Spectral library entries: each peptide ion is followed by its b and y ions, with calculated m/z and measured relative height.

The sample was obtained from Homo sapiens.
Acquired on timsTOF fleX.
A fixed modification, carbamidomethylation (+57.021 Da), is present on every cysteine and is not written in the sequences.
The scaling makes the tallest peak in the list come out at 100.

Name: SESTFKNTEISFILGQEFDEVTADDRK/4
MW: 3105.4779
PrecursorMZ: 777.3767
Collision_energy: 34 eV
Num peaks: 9
811.886 100 y14++
868.429 64 y15++
933.464 33 y8
941.963 76 y16++
985.479 95 y17++
1024.458 38 b9
1042.021 89 y18++
1048.491 17 y9
1137.542 42 b10

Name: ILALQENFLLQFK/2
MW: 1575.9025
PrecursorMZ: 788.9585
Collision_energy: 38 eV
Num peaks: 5
909.519 100 y7
929.509 67 b8
1038.562 100 y8
1042.593 65 b9
1166.620 63 y9

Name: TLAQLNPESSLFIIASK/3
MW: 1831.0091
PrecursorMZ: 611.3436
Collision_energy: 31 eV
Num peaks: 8
418.266 27 y4
867.457 38 b8
878.535 22 y8
954.489 44 b9
965.567 100 y9
1041.521 33 b10
1094.609 49 y10
1154.605 50 b11

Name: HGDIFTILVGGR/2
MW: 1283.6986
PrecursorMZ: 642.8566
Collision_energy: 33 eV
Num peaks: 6
862.515 67 y8
897.483 38 b8
975.599 38 y9
996.551 72 b9
1090.625 100 y10
1147.647 47 y11

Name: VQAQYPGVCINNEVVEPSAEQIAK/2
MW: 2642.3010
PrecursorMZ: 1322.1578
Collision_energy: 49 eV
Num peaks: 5
843.436 34 b8
843.457 93 y8
972.500 100 y9
1071.568 88 y10
1116.551 61 b10

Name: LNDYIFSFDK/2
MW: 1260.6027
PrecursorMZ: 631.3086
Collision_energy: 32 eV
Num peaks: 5
756.393 24 y6
919.456 10 y7
1000.477 22 b8
1034.483 100 y8
1148.526 21 y9

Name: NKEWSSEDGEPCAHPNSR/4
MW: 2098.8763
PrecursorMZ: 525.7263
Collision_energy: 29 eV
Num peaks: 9
681.343 32 y6
841.373 7 y7
861.374 35 b7
864.855 33 y15++
929.376 18 y16++
938.426 100 y8
976.401 8 b8
1033.422 21 b9
1067.469 8 y9

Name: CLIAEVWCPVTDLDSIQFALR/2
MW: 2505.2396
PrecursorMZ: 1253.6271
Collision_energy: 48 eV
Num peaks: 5
872.433 74 b7
949.510 14 y8
1032.464 75 b8
1062.594 100 y9
1129.517 71 b9

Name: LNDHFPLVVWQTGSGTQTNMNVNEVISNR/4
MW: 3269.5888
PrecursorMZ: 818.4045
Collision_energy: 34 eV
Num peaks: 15
588.296 37 y10++
831.432 19 y7
837.425 20 b7
876.939 76 b16++
882.421 33 y16++
910.931 60 y17++
930.500 40 y8
936.494 100 b8
961.455 60 y18++
1025.484 50 y19++
1035.562 46 b9
1044.543 44 y9
1048.513 40 b19++
1114.034 45 b20++
1289.627 9 y11

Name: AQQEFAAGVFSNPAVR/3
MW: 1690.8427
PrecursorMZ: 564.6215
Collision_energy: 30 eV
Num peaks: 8
457.204 36 b4
604.273 39 b5
803.368 25 b8
889.489 44 y8
902.437 62 b9
946.510 92 y9
1017.548 72 y10
1088.585 100 y11

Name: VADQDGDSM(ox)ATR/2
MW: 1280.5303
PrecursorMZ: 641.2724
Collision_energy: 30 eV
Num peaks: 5
868.346 63 y8
996.405 79 y9
1006.378 100 b10
1111.432 98 y10
1182.469 39 y11

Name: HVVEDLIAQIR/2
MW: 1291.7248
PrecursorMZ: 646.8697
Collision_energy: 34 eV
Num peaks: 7
713.467 28 y6
828.494 51 y7
957.536 100 y8
1005.536 65 b9
1056.605 100 y9
1118.620 13 b10
1155.673 71 y10